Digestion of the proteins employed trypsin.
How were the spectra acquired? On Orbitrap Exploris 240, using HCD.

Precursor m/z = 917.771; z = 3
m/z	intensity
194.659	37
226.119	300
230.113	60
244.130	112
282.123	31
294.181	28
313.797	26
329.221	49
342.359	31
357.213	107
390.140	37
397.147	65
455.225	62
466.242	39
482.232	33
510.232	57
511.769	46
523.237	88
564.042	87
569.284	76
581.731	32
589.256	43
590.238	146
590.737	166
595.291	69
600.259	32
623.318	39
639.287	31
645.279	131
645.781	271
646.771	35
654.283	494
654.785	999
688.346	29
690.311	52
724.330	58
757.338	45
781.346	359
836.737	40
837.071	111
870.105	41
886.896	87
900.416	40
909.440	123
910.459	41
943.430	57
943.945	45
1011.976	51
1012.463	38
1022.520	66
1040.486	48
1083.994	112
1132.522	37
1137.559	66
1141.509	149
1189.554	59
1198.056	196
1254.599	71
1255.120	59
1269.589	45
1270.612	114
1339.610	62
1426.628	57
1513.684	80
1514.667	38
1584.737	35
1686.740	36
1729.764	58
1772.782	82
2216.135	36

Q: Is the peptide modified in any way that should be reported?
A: No modification to report.

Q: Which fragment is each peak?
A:
226.12	b3-H2O
244.13	b3
329.22	a4
357.21	b4
397.15	int(DSGH)
455.23	y8++
466.24	y4
511.77	y9++
569.28	y10++
595.29	y5
724.33	y6
757.34	y14++
781.35	y7
836.74	y24+++
837.07	y24+++ 13C
886.90	y17++
909.44	y8
943.43	y18++
1011.98	y19++
1022.52	y9
1040.49	y20++
1083.99	y21++
1132.52	y22-H2O++
1137.56	y10
1141.51	y22++
1189.55	y23-NH3++
1198.06	y23++
1254.60	y24++
1339.61	y12
1426.63	y13
1513.68	y14
1584.74	y15
1729.76	b18
1772.78	y17

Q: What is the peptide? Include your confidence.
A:
- GSVILDSGHLSTASSSDDLKGEEGSFR - 99%